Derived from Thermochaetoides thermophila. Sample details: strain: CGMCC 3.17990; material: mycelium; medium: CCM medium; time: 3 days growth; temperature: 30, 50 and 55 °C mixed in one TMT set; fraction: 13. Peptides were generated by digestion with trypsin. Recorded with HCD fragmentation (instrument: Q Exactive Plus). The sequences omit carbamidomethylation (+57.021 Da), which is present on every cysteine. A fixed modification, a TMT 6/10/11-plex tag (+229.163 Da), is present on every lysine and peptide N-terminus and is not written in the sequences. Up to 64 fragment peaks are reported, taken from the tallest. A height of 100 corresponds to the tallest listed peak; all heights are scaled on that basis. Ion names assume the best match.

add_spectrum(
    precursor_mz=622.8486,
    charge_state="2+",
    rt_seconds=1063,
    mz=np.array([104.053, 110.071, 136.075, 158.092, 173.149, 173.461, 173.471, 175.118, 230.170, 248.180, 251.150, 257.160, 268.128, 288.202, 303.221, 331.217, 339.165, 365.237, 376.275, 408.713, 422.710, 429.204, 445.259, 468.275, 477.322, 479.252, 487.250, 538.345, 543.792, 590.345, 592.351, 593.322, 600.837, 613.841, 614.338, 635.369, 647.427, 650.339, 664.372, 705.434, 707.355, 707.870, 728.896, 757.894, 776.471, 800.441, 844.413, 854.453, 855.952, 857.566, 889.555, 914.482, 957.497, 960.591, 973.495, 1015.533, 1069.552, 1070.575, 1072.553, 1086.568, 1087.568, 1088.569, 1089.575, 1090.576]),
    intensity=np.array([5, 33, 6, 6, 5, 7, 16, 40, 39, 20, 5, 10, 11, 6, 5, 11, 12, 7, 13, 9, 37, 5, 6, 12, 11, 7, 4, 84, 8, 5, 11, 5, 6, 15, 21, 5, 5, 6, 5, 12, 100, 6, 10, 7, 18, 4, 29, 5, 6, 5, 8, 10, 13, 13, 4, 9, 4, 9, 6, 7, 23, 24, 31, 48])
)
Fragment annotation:
175.118 → y1
288.202 → y2
538.345 → y4
800.441 → y6
914.482 → y7
331.217 → b1
445.259 → b2
707.355 → b4
844.413 → b5
422.710 → b5^2
957.497 → b6
479.252 → b6^2
1070.575 → b7
158.092 → y1-NH3
303.221 → a1
613.841 → precursor-H2O^2
614.338 → precursor-NH3^2
251.150 → internal-HI
110.071 → immonium H
230.170 → tag ion
Possible peptides:
1. TNFN(deam)HILR: 95%
Calculated monoisotopic mass: 1243.6876 Da | Precursor mass error: -4.0 ppm | Intensity explained: 51% | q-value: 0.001 | Protein: Putative ribosomal protein (CTHT_0026460, G0S6J7) | Species: Chaetomium thermophilum | Precursor neutral mass: 1243.683 Da